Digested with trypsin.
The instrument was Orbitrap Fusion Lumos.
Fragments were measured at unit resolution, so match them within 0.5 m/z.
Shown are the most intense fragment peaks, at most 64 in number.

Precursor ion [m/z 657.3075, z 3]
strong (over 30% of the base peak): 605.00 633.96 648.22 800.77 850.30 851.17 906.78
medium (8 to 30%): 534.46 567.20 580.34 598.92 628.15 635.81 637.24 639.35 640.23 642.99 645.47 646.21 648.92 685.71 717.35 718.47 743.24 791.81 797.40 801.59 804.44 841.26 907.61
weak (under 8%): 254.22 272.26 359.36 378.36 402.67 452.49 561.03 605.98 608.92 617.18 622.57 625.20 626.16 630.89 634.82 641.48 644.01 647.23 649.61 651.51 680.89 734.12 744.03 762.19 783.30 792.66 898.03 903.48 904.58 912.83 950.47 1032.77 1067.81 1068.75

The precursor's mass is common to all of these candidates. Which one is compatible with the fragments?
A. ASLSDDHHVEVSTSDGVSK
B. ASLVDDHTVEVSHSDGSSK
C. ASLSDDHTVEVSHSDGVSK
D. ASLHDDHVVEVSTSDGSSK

Result: B, ASLVDDHTVEVSHSDGSSK. Matches among the b and y ions: 7 for A, 19 for B, 6 for C and 9 for D.

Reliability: 99%
Matched peaks: y15++ at 800.77 | y16++ at 850.30 | y17+++ at 605.00 | y18+++ at 633.96 | y17++ at 906.78 | y16+++ at 567.20 | y14++ at 743.24 | y8 at 804.44 | y13++ at 685.71 | y6 at 580.34 | y7 at 717.35 | b10++ at 534.46 | y9++ at 452.49 | y7++ at 359.36 | b3-H2O at 254.22 | b3 at 272.26